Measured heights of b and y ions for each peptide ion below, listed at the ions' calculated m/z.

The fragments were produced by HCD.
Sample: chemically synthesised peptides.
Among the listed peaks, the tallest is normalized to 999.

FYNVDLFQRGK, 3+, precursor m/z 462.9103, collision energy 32
863.473 | 999 "y7"
635.362 | 679 "y5"
538.796 | 460 "y9 2+"
748.446 | 460 "y6"
488.294 | 370 "y4"
620.328 | 330 "y10 2+"
432.240 | 250 "y7 2+"
481.775 | 230 "y8 2+"
962.542 | 180 "y8"
374.727 | 160 "y6 2+"
311.139 | 120 "b2"
360.235 | 100 "y3"
318.185 | 80 "y5 2+"
425.182 | 70 "b3"
147.113 | 50 "y1"
204.134 | 40 "y2"
1076.585 | 40 "y9"
639.277 | 30 "b5"
524.250 | 20 "b4"
1027.488 | 20 "b8"

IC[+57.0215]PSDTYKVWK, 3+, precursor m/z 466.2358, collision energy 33
562.293 | 999 "y9 2+"
1026.526 | 460 "y8"
333.192 | 390 "y2"
274.122 | 330 "b2"
147.113 | 240 "y1"
939.493 | 220 "y7"
513.766 | 180 "y8 2+"
432.261 | 170 "y3"
642.308 | 170 "y10 2+"
824.466 | 150 "y6"
560.355 | 140 "y4"
723.419 | 110 "y5"
412.737 | 60 "y6 2+"
470.250 | 50 "y7 2+"
1123.578 | 20 "y9"
458.207 | 10 "b4"

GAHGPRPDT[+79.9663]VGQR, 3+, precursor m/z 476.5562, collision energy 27
581.772 | 999 "y10 2+"
266.125 | 397 "b3"
553.261 | 328 "y9 2+"
459.267 | 205 "y4"
323.146 | 192 "b4"
394.694 | 164 "b8 2+"
360.199 | 137 "y3"
175.119 | 96 "y1"
650.301 | 82 "y11 2+"
288.654 | 41 "b6 2+"
129.066 | 27 "b2"

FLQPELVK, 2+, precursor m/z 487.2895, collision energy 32
585.361 | 999 "y5"
261.160 | 370 "b2"
359.265 | 280 "y3"
389.218 | 130 "b3"
713.419 | 110 "y6"
488.308 | 100 "y4"
826.503 | 100 "y7"
147.113 | 70 "y1"
293.184 | 50 "y5 2+"
246.181 | 30 "y2"
357.213 | 30 "y6 2+"

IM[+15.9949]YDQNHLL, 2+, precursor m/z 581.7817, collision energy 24
902.437 | 999 "y7"
261.127 | 390 "b2"
516.234 | 290 "b8 2+"
525.240 | 270 "y8 2+"
459.692 | 210 "b7 2+"
1049.472 | 160 "y8"
739.373 | 140 "y6"
624.346 | 60 "y5"
424.190 | 50 "b3"
918.377 | 50 "b7"
245.186 | 40 "y2"
496.288 | 40 "y4"
382.245 | 30 "y3"
539.217 | 30 "b4"
781.319 | 20 "b6"
667.276 | 10 "b5"

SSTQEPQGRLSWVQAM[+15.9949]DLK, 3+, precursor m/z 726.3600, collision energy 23
822.930 | 999 "y14 2+"
887.451 | 320 "y15 2+"
951.481 | 180 "y16 2+"
533.220 | 170 "b5"
721.355 | 170 "y6"
820.423 | 100 "y7"
1002.004 | 80 "y17 2+"
593.296 | 70 "y5"
586.289 | 60 "b11 2+"
679.328 | 60 "b12 2+"
728.863 | 60 "b13 2+"
1006.503 | 60 "y8"
710.374 | 50 "y12 2+"
175.071 | 40 "b2"
260.197 | 40 "y2"
404.178 | 40 "b4"
486.231 | 30 "b9 2+"
522.259 | 30 "y4"
542.773 | 30 "b10 2+"
792.892 | 30 "b14 2+"
1093.535 | 30 "y9"
147.113 | 20 "y1"
410.715 | 20 "y7 2+"
503.755 | 20 "y8 2+"
547.271 | 20 "y9 2+"
774.404 | 20 "y13 2+"
828.410 | 20 "b15 2+"
959.442 | 20 "b17 2+"
1171.570 | 20 "b11"

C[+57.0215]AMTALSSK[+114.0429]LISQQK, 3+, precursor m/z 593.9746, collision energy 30
490.262 | 999 "y4"
603.346 | 769 "y5"
716.430 | 719 "y6"
232.075 | 549 "b2"
1132.632 | 310 "y9"
363.116 | 290 "b3"
709.404 | 280 "y12 2+"
147.113 | 220 "y1"
566.820 | 210 "y9 2+"
774.924 | 200 "y13 2+"
535.200 | 180 "b5"
275.171 | 170 "y2"
1045.600 | 160 "y8"
958.568 | 140 "y7"
523.304 | 130 "y8 2+"
623.362 | 130 "y10 2+"
648.284 | 120 "b6"
479.788 | 110 "y7 2+"
403.230 | 100 "y3"
464.163 | 90 "b4"
658.880 | 80 "y11 2+"
1245.716 | 60 "y10"
810.443 | 50 "y14 2+"

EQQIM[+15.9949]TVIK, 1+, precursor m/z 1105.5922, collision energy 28
846.403 | 999 "b7"
607.348 | 916 "y5"
386.167 | 809 "b3"
460.313 | 642 "y4"
499.251 | 606 "b4"
747.334 | 547 "b6"
720.432 | 511 "y6"
959.487 | 511 "b8"
646.286 | 428 "b5"
848.491 | 333 "y7"
976.550 | 202 "y8"
258.108 | 155 "b2"
359.265 | 107 "y3"

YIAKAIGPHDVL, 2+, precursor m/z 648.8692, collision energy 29
533.788 | 999 "b10 2+"
583.322 | 390 "b11 2+"
277.155 | 370 "b2"
1020.584 | 340 "y10"
637.330 | 250 "y6"
821.452 | 250 "y8"
476.274 | 180 "b9 2+"
510.795 | 160 "y10 2+"
660.408 | 160 "b6"
132.102 | 150 "y1"
949.547 | 140 "y9"
547.324 | 120 "b5"
750.414 | 120 "y7"
348.192 | 90 "b3"
580.309 | 80 "y5"
567.338 | 70 "y11 2+"
475.277 | 50 "y9 2+"
483.256 | 50 "y4"
231.170 | 40 "y2"
717.429 | 40 "b7"
1066.568 | 20 "b10"

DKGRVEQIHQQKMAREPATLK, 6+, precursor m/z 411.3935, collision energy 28
508.781 | 999 "y9 2+"
443.261 | 940 "y8 2+"
147.113 | 705 "y1"
407.214 | 646 "b7 2+"
361.245 | 588 "y3"
513.280 | 470 "y13 3+"
260.197 | 353 "y2"
701.701 | 353 "b18 3+"
483.264 | 294 "b12 3+"
440.565 | 235 "b11 3+"
532.286 | 235 "b9 2+"
529.334 | 176 "y5"
660.344 | 176 "b11 2+"
397.879 | 118 "b10 3+"
463.756 | 118 "b8 2+"
596.315 | 118 "b10 2+"
645.671 | 118 "b16 3+"
339.523 | 59 "y9 3+"
343.185 | 59 "b6 2+"
432.282 | 59 "y4"
550.975 | 59 "y14 3+"

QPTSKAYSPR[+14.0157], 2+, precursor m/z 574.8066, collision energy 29
607.320 | 999 "y5"
923.495 | 460 "y8"
536.283 | 420 "y4"
462.251 | 380 "y8 2+"
373.219 | 230 "y3"
510.777 | 210 "y9 2+"
735.415 | 200 "y6"
822.447 | 200 "y7"
286.187 | 80 "y2"
411.727 | 80 "y7 2+"
542.293 | 80 "b5"
368.211 | 60 "y6 2+"
189.135 | 50 "y1"
226.119 | 40 "b2"

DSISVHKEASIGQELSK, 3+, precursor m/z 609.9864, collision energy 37
661.352 | 999 "y6"
663.854 | 599 "y12 2+"
234.145 | 559 "y2"
1061.547 | 400 "y10"
203.066 | 390 "b2"
147.113 | 350 "y1"
756.904 | 340 "y14 2+"
1189.642 | 340 "y11"
347.229 | 320 "y3"
932.505 | 310 "y9"
774.436 | 290 "y7"
861.468 | 280 "y8"
476.271 | 230 "y4"
595.325 | 140 "y11 2+"
813.446 | 130 "y15 2+"
604.330 | 120 "y5"
639.310 | 80 "b6"
1054.516 | 60 "b10"
484.246 | 40 "b9 2+"
403.182 | 30 "b4"